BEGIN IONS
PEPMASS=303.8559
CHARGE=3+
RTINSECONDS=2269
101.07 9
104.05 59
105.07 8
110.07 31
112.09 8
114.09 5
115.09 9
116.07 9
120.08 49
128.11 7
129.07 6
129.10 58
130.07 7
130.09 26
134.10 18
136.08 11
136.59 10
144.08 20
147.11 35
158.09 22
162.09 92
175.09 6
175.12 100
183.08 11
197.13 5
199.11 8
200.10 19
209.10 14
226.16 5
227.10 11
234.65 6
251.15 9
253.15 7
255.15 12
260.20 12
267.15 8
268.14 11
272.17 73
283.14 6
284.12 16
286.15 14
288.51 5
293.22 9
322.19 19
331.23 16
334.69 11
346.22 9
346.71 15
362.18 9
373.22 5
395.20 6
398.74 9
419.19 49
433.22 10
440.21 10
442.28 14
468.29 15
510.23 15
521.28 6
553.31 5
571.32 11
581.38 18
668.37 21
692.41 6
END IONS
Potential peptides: {"LKPEGLPR": "99%"}
PTMs: none
Theoretical neutral mass: 908.5444 Da
Mass error: +1.7 ppm
Explained intensity: 27%
Bonds covered: 6 of 7
From protein: Inosine triphosphate pyrophosphatase (733043, Q1HPH5)
Position in protein: 91-98
Species: Bombyx mori
Residues the ladder does not order: G5-L6
Labelled peaks: 175.12 y1, 272.17 y2, 136.59 y2 2+, 442.28 y4, 571.32 y5, 668.37 y6, 334.69 y6 2+, 398.74 y7 2+, 158.09 y1-NH3, 255.15 y2-NH3, 553.31 y5-H2O, 284.12 int(PEG), 112.09 immonium R-NH3

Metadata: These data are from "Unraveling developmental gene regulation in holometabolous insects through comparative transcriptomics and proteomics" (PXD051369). The analysed material came from Bombyx mori. Experimental condition: material: whole animal; time: pupa, day 3 post-pupation; stage: pupa. enzyme=trypsin. Fragmentation by HCD; spectra measured on Orbitrap Exploris 480.